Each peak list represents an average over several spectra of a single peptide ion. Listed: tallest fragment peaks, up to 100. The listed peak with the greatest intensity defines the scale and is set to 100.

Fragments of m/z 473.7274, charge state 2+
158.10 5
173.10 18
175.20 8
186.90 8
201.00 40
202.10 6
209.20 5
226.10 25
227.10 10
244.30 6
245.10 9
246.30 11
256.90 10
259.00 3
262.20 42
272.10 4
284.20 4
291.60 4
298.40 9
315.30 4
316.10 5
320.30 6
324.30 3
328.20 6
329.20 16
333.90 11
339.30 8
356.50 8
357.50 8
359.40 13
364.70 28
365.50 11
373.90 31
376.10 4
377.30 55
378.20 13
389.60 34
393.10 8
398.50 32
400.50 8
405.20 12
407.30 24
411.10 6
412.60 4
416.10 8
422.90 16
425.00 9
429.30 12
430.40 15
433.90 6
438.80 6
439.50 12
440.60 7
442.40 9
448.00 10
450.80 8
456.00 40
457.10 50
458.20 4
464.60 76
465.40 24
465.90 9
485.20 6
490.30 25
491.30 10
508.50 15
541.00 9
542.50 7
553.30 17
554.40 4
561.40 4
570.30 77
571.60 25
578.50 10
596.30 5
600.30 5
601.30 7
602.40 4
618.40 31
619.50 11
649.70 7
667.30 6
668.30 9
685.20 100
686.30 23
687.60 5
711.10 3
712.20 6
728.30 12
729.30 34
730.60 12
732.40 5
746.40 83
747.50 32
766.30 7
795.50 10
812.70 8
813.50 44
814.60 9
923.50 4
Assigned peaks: y2 +KD (262.20) | y3 +D (377.30) | y4 +L (490.30) | y5 +Q (618.40) | y6 +Q (746.40) | y6(2+) (373.90) | b2 +AE (201.00) | b3 +Q (329.20) | b4 +Q (457.10) | b5 +L (570.30) | b6 +D (685.20) | b7 +K (813.50) | y5-18 (600.30) | y5-17 (601.30) | b5-17 (553.30) | b6-18 (667.30) | b6-17 (668.30) | b7-18 (795.50) | a2 (173.10) | p-18(2+) (464.60) | y3+i (378.20) | b4+i (458.20) | y4+i (491.30) | b5-17+i (554.40) | y5+i (619.50) | b6+i (686.30) | y6+i (747.50) | b7+i (814.60)
Ranked matches:
- AEQQLDKD (confidence 99%)
PTMs: none | Molecular formula: C38H63N11O17 | Monoisotopic mass: 945.4403 Da | From protein: Periplasmic oligopeptide-binding protein OppA (oppA, P23843) | Protein positions: 495-502 | Taxon: Escherichia coli | Order not shown by the fragments: A1-E2

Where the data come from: organism=Escherichia coli. Fragmentation by CID. Low-resolution MS/MS; allow 0.5 m/z on fragment masses.